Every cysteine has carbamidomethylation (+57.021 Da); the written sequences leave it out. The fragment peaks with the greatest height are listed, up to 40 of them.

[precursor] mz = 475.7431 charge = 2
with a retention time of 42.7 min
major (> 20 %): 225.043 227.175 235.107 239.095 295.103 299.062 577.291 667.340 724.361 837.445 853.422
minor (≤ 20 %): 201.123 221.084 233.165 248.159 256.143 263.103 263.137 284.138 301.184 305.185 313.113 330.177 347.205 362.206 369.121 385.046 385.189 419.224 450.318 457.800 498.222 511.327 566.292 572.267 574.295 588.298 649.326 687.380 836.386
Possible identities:
1. PWTFGGGTK | confident, 99%
Formula: C45H63N11O12 | Neutral mass: 949.472 Da | Termini: one end was not made by the enzyme | Residues the ladder does not order: T8-K9
Labelled peaks: 248.16 (y2) | 256.14 (a2) | 284.14 (b2) | 305.19 (y3) | 362.21 (y4) | 385.19 (b3) | 419.22 (y5) | 566.29 (y6) | 649.33 (y7-H2O) | 667.34 (y7) | 836.39 (y8-NH3) | 853.42 (y8)

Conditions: The specimen is from Homo sapiens. Conditions of this sample: strain: HEK293T; material: cells; genotype: HA-CB2R overexpression. Proteolysis was carried out with trypsin. Run on Q Exactive, fragmented with HCD.